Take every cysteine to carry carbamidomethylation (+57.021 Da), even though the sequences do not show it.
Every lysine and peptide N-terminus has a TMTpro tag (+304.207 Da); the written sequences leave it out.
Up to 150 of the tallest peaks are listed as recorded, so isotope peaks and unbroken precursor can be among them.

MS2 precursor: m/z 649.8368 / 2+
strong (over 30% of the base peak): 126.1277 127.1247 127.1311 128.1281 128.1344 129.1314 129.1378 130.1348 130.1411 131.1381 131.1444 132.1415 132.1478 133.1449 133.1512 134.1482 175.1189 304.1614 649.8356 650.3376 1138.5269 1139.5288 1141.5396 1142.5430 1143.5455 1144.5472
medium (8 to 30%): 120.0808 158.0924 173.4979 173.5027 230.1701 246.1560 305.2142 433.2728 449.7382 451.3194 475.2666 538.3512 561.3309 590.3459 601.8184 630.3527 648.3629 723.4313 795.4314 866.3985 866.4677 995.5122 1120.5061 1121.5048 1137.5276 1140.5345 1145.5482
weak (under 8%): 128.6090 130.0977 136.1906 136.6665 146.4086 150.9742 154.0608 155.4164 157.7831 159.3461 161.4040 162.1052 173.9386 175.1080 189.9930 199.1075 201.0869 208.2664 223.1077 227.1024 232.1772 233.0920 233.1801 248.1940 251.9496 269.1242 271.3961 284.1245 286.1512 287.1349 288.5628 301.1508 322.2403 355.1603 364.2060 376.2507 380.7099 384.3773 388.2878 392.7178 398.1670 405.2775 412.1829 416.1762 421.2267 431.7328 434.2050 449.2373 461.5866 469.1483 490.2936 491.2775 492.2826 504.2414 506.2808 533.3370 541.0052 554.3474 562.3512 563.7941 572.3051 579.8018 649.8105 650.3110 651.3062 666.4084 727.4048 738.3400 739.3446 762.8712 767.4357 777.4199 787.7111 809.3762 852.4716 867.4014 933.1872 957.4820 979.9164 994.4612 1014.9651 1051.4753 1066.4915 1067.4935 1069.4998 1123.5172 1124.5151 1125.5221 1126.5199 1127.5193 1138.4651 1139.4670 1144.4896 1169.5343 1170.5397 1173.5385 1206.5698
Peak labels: 649.8356 -> p 2+, 133.1512 -> tag reporter, 130.1348 -> tag reporter, 128.1281 -> tag reporter, 175.1189 -> y1, 304.1614 -> y2, 132.1415 -> tag reporter, 130.1411 -> tag reporter, 132.1478 -> tag reporter, 126.1277 -> tag reporter, 131.1444 -> tag reporter, 129.1314 -> tag reporter, 133.1449 -> tag reporter, 127.1311 -> tag reporter, 128.1344 -> tag reporter, 129.1378 -> tag reporter, 650.3376 -> p 2+ M+1, 127.1247 -> tag reporter, 131.1381 -> tag reporter, 134.1482 -> tag reporter, 433.2728 -> b1, 120.0808 -> imm F, 305.2142 -> intact tag, 995.5122 -> b7, 561.3309 -> b3, 795.4314 -> b5, 630.3527 -> b4-H2O, 866.3985 -> y8, 158.0924 -> y1-NH3, 866.4677 -> b6, 504.2414 -> y4, 287.1349 -> y2-NH3, 405.2775 -> a1, 867.4014 -> y8 M+1, 490.2936 -> b2, 809.3762 -> y7, 533.3370 -> a3, 738.3400 -> y6, 767.4357 -> a5, 777.4199 -> b5-H2O, 739.3446 -> y6 M+1, 416.1762 -> y3-NH3, 286.1512 -> y2-H2O
Ranking:
- QGASFAEER [very strong]
Molecular formula: C49[13C]7H88N14[15N]2O19
Calculated monoisotopic mass: 1297.6587 Da
Matched intensity: 60%
Neutral mass: 1297.659 Da
Stretches of unproven order: S4-F5

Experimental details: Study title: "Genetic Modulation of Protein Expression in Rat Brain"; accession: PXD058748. The specimen is from Rattus norvegicus. The sample: material: whole brain. Digested with trypsin. Run on Orbitrap Fusion, fragmented with HCD.